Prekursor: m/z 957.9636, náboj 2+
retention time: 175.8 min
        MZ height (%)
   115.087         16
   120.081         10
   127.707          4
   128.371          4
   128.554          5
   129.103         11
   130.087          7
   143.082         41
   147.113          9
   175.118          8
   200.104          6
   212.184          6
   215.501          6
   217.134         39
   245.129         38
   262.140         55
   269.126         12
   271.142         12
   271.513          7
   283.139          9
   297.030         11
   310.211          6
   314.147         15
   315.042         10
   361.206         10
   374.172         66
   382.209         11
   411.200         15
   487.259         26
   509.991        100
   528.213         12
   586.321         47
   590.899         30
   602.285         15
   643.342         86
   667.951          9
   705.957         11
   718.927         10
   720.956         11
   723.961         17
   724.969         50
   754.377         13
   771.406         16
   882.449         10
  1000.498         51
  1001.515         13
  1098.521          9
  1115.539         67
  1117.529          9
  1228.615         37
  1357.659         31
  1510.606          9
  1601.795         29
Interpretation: (+43.01)-VGNPFELDTQQGPQVDK
Estimated confidence: 99%
Formula: C82H127N23O30; Monoisotopic mass: 1913.9119 Da; Precursor error: +0.4 ppm; Species: Homo sapiens; Measured neutral mass: 1913.913 Da
Peak identities: y6 = 643.34, y10 = 1115.54, int(PFE) = 374.17, y2 = 262.14, y9 = 1000.50, y5 = 586.32, b1 = 143.08, int(PF-CO) = 217.13, int(PF) = 245.13, y11 = 1228.62, y12 = 1357.66, y14 = 1601.80, int(PFEL) = 487.26, a1 = 115.09, y7 = 771.41, b4 = 411.20, b3 = 314.15, int(PFELD) = 602.29, y7-NH3 = 754.38, int(GNP) = 269.13, y1-H2O = 129.10, int(GPQV) = 382.21, y3 = 361.21, immonium F = 120.08, y8-NH3 = 882.45, y10-NH3 = 1098.52, int(QGP) = 283.14, y1 = 147.11, y1-NH3 = 130.09, b2 = 200.10

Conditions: The sample was prepared from Homo sapiens. Sample conditions: strain: HEK293T; material: cells; method: Q Exactive, data-dependent MS/MS. The sample was digested using trypsin. Peptide fragmentation: HCD.